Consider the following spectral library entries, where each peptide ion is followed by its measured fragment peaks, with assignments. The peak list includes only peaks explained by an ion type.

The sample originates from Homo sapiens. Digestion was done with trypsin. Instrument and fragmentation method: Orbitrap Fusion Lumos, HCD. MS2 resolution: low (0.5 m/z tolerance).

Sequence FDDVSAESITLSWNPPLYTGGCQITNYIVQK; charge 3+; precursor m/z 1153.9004
159.05   3 = imm. W
275.17   6 = y2
374.17   12 = y3
378.17   8 = b3
449.22   5 = a4
487.36   9 = y4
617.28   6 = b6-H2O
650.40   3 = y5
865.46   14 = y7
866.39   5 = y7 isotope
899.66   7 = y16++
946.43   7 = b9-H2O
948.17   100 = y17++
964.41   4 = b9
978.57   7 = y8
1047.53   7 = b10-H2O
1048.58   4 = b10-H2O isotope
1065.54   4 = b10
1106.66   3 = y9
1160.65   4 = b11-H2O
1209.61   4 = y10
1247.64   3 = b12-H2O
1266.69   13 = y11
1323.71   13 = y12
1324.66   4 = y12 isotope
1424.76   15 = y13
1425.73   8 = y13 isotope
1587.90   10 = y14
1588.86   4 = y14 isotope
1797.98   9 = y16
1799.06   6 = y16 isotope
1894.93   10 = y17
1895.91   8 = y17 isotope
Probability correct: 99%

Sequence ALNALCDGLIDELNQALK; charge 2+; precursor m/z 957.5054
157.09   23 = a2
185.13   30 = b2
243.18   19 = y2-NH3
282.22   25 = b3-NH3
299.18   88 = b3
331.29   17 = y3
342.18   26 = a4
353.23   18 = b4-NH3
370.23   100 = b4
371.19   31 = b4 isotope
459.23   16 = y4
483.26   16 = b5
573.24   32 = y5
574.17   13 = y5 isotope
586.30   19 = b6
686.45   18 = y6
758.35   17 = b8
815.43   41 = y7
930.48   54 = y8
1043.62   63 = y9
1044.63   49 = y9 isotope
1156.65   22 = y10
1157.67   18 = y10 isotope
1213.70   66 = y11
1214.67   40 = y11 isotope
1328.73   52 = y12
1329.69   32 = y12 isotope
1431.73   79 = y13
1544.81   30 = y14
1545.84   35 = y14 isotope
Probability correct: 99%

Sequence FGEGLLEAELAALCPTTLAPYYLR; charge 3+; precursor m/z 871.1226
175.28   7 = y1
205.21   5 = b2
288.32   11 = y2
356.46   13 = y5++
391.34   8 = b4
476.35   11 = a5
486.41   8 = b5-H2O
504.37   8 = b5
530.47   12 = b10++
589.37   11 = a6
597.84   10 = y10++
614.44   6 = y4
617.47   8 = b6
694.50   6 = y5-NH3
711.50   100 = y5
712.49   53 = y5 isotope
746.50   7 = b7
782.57   72 = y6
817.52   7 = b8
895.63   31 = y7
946.56   21 = b9
996.64   30 = y8
1059.65   19 = b10
1060.65   16 = b10 isotope
1097.69   18 = y9
1130.67   25 = b11
1131.66   21 = b11 isotope
1176.71   11 = y10-H2O
1177.70   13 = y10-NH3
1178.73   6 = y10-NH3 isotope
1183.69   7 = b12-H2O
1194.71   95 = y10
1201.69   32 = b12
1279.75   5 = y11-H2O
1280.73   8 = y11-NH3
1297.73   31 = y11
1314.76   7 = b13
1410.81   6 = y12
1417.75   10 = b14
Probability correct: 99%